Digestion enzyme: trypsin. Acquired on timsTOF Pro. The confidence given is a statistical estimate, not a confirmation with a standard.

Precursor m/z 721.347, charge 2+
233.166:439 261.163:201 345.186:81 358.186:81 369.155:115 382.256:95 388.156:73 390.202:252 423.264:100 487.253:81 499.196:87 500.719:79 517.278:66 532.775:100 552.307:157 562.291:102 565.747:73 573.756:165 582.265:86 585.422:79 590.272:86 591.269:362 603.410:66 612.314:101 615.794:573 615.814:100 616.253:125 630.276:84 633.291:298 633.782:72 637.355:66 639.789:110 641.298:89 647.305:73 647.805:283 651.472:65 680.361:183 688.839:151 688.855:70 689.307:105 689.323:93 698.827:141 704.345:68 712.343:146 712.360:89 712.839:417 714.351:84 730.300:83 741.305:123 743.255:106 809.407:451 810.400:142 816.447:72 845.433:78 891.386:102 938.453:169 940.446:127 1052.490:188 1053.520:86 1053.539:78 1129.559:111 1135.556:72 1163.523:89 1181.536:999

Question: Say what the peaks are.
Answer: 233.166: a2, 261.163: b2, 390.202: b3, 423.264: y3, 552.307: y4, 582.265: y9-H2O++, 591.269: y9++, 616.253: b5-NH3, 633.291: b5, 647.805: y10++, 680.361: y5, 712.343: p-H2O++, 712.839: p-NH3++, 809.407: y6, 938.453: y7, 1052.490: y8, 1163.523: y9-H2O, 1181.536: y9

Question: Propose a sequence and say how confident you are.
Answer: FIENEEQEYIK [0.99]

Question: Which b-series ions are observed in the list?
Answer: b2, b3 and b5.

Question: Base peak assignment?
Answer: Peak at m/z 1181.536, assigned y9: the last 9 residues (ENEEQEYIK), charge 1+.